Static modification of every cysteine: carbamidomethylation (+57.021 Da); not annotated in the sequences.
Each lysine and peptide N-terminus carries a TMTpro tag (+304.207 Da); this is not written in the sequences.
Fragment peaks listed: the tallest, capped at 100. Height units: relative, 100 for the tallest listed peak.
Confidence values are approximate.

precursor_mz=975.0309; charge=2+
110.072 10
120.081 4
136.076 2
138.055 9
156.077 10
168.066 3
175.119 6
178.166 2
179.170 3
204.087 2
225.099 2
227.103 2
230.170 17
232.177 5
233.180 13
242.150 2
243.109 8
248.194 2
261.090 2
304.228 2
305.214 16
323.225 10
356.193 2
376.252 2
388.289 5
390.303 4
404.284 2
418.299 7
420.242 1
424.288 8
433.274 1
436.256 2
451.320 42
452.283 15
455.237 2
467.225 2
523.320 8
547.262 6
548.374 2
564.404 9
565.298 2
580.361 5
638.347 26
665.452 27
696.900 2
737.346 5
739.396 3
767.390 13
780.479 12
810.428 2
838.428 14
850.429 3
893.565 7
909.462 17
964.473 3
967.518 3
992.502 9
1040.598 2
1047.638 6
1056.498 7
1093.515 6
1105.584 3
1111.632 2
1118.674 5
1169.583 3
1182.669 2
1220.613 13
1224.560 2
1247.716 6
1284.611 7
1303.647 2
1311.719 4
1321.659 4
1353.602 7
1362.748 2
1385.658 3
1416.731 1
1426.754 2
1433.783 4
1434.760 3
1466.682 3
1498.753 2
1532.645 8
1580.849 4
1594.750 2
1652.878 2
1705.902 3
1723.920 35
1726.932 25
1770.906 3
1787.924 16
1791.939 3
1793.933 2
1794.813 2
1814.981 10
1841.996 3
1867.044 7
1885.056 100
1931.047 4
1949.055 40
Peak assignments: 451.320 = y1 +K; 564.404 = y2 +L; 665.452 = y3 +T; 780.479 = y4 +D; 893.565 = y5 +L; 1040.598 = y6 +M(+15.99); 1111.632 = y7 +A; 1182.669 = y8 +A; 1311.719 = y9 +E; 1426.754 = y10 +D; 452.283 = b1 +F; 523.320 = b2 +A; 638.347 = b3 +D; 767.390 = b4 +E; 838.428 = b5 +A; 909.462 = b6 +A; 1056.498 = b7 +M(+15.99); 1169.583 = b8 +L; 1284.611 = b9 +D; 1385.658 = b10 +T; 1498.753 = b11 +L; 1047.638 = y7-CH4SO; 1118.674 = y8-CH4SO; 1247.716 = y9-CH4SO; 1362.748 = y10-CH4SO; 1433.783 = y11-CH4SO; 992.502 = b7-CH4SO; 1105.584 = b8-CH4SO; 1220.613 = b9-CH4SO; 1321.659 = b10-CH4SO; 424.288 = a1; 739.396 = a4; 810.428 = a5; 1949.055 = p; 120.081 = Imm-F; 305.214 = tag ion
Potential peptides: {"FADEAAM(+15.99)LDTLK": "99%"}
Modified residues: oxidation on M7; Calculated monoisotopic mass: 1948.0473 Da; Intensity explained: 45%; Protein match: PrdX deacylase domain-containing protein 1 (LOC103053147, A0A9F2R1N4); Location: 95-106; Species: Python bivittatus; Neutral mass: 1948.047 Da; Order taken from the database: none

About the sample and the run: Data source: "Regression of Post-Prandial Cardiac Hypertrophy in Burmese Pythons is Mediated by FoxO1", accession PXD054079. The origin of the sample is Python bivittatus. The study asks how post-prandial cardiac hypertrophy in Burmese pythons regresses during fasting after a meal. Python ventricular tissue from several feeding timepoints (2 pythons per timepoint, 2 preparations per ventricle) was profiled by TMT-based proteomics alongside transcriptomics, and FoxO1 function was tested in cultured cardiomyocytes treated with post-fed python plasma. Sample conditions: material: heart ventricle tissue; mixed: pooled feeding timepoints (TMT multiplex). The digest was prepared with trypsin. Mass spectrometer: Q Exactive HF-X. Where isotope peaks gave a fragment's charge, it was converted to its singly charged m/z.